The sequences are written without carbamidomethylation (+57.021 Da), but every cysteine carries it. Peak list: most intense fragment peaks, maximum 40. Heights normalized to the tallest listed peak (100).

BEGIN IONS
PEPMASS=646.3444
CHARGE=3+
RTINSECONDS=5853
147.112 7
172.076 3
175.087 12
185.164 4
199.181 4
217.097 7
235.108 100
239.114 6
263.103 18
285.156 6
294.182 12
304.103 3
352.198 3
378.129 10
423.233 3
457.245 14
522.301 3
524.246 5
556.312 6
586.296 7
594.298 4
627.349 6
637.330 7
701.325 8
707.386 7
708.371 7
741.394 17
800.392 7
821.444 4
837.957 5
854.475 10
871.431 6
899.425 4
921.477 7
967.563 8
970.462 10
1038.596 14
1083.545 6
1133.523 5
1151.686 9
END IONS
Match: DFDAVTHLALINAVYFK - very high
Mods: none | Elemental formula: C92H137N21O25 | Monoisotopic mass: 1936.0094 Da | Bonds covered: 12 of 16 | Order taken from the database: D1-F2, A4-H7
Peak assignments:
147.112 → y1
235.108 → a2
239.114 → internal TH
263.103 → b2
285.156 → internal NAV
294.182 → y2
352.198 → internal THL
378.129 → b3
457.245 → y3
556.312 → y4
627.349 → y5
741.394 → y6
837.957 → y15++
854.475 → y7
899.425 → b8
967.563 → y8
970.462 → b9
1038.596 → y9
1083.545 → b10
1151.686 → y10
Likely co-fragmented peptide: QRPPDLVDFAVDYFTR (3+), giving y3 423.233, y4 586.296, b5 594.298, y5 701.325, b6 707.386, y6 800.392, y7 871.431, b8 921.477, y9 1133.523

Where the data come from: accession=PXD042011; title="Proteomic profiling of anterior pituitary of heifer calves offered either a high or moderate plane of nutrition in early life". The sample comes from Bos taurus. Conditions of this sample: material: anterior pituitary; time: 21 weeks of age. The proteins underwent trypsin digestion. The spectra come from Q Exactive HF, and fragmentation was by HCD.